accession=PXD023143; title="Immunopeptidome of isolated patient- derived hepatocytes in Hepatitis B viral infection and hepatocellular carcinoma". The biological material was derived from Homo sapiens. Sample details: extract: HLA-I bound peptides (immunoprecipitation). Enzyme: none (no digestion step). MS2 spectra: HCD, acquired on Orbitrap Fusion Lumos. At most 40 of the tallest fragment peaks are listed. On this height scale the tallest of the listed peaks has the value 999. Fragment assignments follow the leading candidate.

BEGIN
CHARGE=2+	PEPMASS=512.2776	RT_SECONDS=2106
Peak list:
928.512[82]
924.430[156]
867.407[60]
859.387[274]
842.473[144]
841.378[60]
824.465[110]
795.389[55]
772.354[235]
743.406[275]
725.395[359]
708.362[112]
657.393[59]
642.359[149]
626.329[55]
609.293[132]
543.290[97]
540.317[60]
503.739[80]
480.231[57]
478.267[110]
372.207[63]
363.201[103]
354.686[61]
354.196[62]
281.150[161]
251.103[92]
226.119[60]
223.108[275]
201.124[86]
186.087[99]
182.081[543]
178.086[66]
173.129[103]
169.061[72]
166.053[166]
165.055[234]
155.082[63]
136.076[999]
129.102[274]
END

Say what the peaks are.
182.081 -> y1 +Y, 281.150 -> y2 +V, 186.087 -> b2 +GQ, 543.290 -> b5 +TKQ, 642.359 -> b6 +V, 743.406 -> b7 +T, 372.207 -> b7^2, 842.473 -> b8 +V, 169.061 -> b2-NH3, 725.395 -> b7-H2O, 363.201 -> b7-H2O^2, 824.465 -> b8-H2O, 173.129 -> int. VT-CO, 201.124 -> int. VT, 136.076 -> imm Y

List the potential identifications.
#1 GQTKQVTVY (confidence 99%)

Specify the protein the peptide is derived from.
Chromatin-remodeling ATPase INO80 (INO80, Q9ULG1), residues 1214 to 1222.

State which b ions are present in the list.
b2, b5, b6, b7 and b8.

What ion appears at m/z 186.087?
mz=186.087; ion=b2; description=the first 2 residues (GQ), charge 1+

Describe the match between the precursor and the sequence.
Expected m/z 512.2771; deviation +1.0 ppm.